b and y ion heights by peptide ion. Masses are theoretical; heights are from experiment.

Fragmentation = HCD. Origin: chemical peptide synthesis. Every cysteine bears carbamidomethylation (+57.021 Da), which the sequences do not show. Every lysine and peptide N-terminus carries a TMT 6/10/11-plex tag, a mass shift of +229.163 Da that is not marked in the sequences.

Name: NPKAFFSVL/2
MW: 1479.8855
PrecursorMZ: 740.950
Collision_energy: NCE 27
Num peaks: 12
231.170 3 y2
344.213 28 b1
435.284 6 b4^2
508.818 19 b5^2
569.347 1 y8^2
582.352 30 b6^2
625.869 48 b7^2
675.403 100 b8^2
798.524 1 b3
869.561 1 b4
1016.629 1 b5
1137.687 11 y8

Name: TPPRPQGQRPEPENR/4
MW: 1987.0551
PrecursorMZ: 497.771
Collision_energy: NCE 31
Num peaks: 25
175.119 13 y1
258.132 6 y4^2
289.162 42 y2
331.218 20 b1
341.216 34 b4^2
371.180 5 y6^2
416.577 37 b9^3
428.271 1 b2
436.553 17 y11^3
448.928 1 b10^3
453.772 6 b6^2
482.282 10 b7^2
491.942 81 b11^3
515.257 55 y4
524.293 4 b12^3
541.771 12 y9^2
546.312 13 b8^2
553.289 32 y14^3
567.307 100 b13^3
605.322 41 b14^3
605.800 6 y10^2
624.362 4 b9^2
644.300 2 y5
654.326 87 y11^2
741.353 20 y6

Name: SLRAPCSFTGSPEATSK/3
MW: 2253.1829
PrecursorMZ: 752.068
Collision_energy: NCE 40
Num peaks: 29
282.681 3 y3^2
293.697 26 b3^2
317.202 18 b1
376.276 100 y1
377.742 5 b5^2
430.286 14 b2
431.248 5 y6^2
457.758 7 b6^2
463.308 71 y2
501.274 19 b7^2
564.355 73 y3
574.808 16 b8^2
586.387 18 b3
625.332 23 b9^2
635.393 98 y4
653.842 39 b10^2
657.424 5 b4
697.358 30 b11^2
764.435 45 y5
810.406 27 b13^2
845.925 7 b14^2
861.488 71 y6
948.520 11 y7
1001.540 9 b7
1005.541 22 y8
1106.589 11 y9
1148.608 10 b8
1249.656 7 b9
1393.710 11 b11

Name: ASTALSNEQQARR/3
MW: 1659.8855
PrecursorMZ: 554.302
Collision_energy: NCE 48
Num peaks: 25
175.119 68 y1
301.207 21 b1
329.691 9 y5^2
331.220 2 y2
388.239 24 b2
394.212 2 y6^2
402.257 3 y3
451.234 2 y7^2
489.287 71 b3
494.750 3 y8^2
530.316 4 y4
551.292 2 y9^2
560.324 100 b4
586.810 3 y10^2
637.334 1 y11^2
658.374 2 y5
673.408 22 b5
680.850 3 y12^2
743.894 1 b12^2
760.440 8 b6
787.417 1 y6
874.483 4 b7
901.460 1 y7
988.492 2 y8
1003.526 1 b8

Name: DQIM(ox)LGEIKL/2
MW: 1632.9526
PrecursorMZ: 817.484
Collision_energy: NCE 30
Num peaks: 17
345.197 100 b1
473.256 86 b2
489.360 64 y2
586.340 75 b3
602.444 53 y3
731.486 12 y4
733.375 27 b4
751.936 76 b9^2
788.508 71 y5
846.459 16 b5
901.592 35 y6
903.481 4 b6
1032.523 18 b7
1048.627 15 y7
1145.607 10 b8
1161.711 5 y8
1289.770 9 y9

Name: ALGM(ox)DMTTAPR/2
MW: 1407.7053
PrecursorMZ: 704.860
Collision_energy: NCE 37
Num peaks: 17
175.119 41 y1
272.172 38 y2
301.207 100 b1
343.209 28 y3
414.291 47 b2
444.257 38 y4
471.313 34 b3
545.304 16 y5
618.348 3 b4
676.345 75 y6
733.375 16 b5
791.372 16 y7
864.416 6 b6
965.463 6 b7
1066.511 6 b8
1108.513 6 y10
1137.548 3 b9

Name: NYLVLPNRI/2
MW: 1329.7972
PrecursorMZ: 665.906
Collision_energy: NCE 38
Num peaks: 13
288.203 8 y2
344.213 75 b1
499.299 46 y4
507.276 62 b2
600.359 25 b8^2
612.383 25 y5
620.361 88 b3
711.451 29 y6
719.429 100 b4
824.535 17 y7
832.513 54 b5
987.599 17 y8
1043.609 4 b7

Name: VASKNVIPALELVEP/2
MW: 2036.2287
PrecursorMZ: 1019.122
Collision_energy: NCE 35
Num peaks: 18
116.071 4 y1
329.239 4 b1
400.276 2 b2
585.884 90 b7^2
634.411 4 b8^2
669.929 31 b9^2
726.471 24 b10^2
790.992 100 b11^2
844.566 2 b4
847.534 41 b12^2
897.069 7 b13^2
958.609 5 b5
961.590 5 b14^2
1057.677 15 b6
1170.761 29 b7
1338.851 2 b9
1580.978 2 b11
1694.062 1 b12

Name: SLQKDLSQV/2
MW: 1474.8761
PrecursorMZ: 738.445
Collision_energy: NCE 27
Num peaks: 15
246.145 3 y2
317.202 7 b1
430.286 7 b2
458.305 8 b4^2
515.818 100 b5^2
558.345 5 b3
572.361 33 b6^2
615.877 33 b7^2
679.906 74 b8^2
918.546 3 y6
1030.630 3 b5
1046.604 3 y7
1143.714 3 b6
1159.688 3 y8
1230.746 4 b7

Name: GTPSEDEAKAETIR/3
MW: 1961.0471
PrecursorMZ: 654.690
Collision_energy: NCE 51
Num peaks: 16
175.119 100 y1
287.192 59 b1
288.203 20 y2
388.239 71 b2
389.251 36 y3
509.316 2 y7^2
518.293 5 y4
572.324 17 b4
573.838 2 y8^2
589.330 12 y5
687.369 4 b9^2
701.367 9 b5
816.394 23 b6
945.436 7 b7
1016.473 4 b8
1146.668 1 y8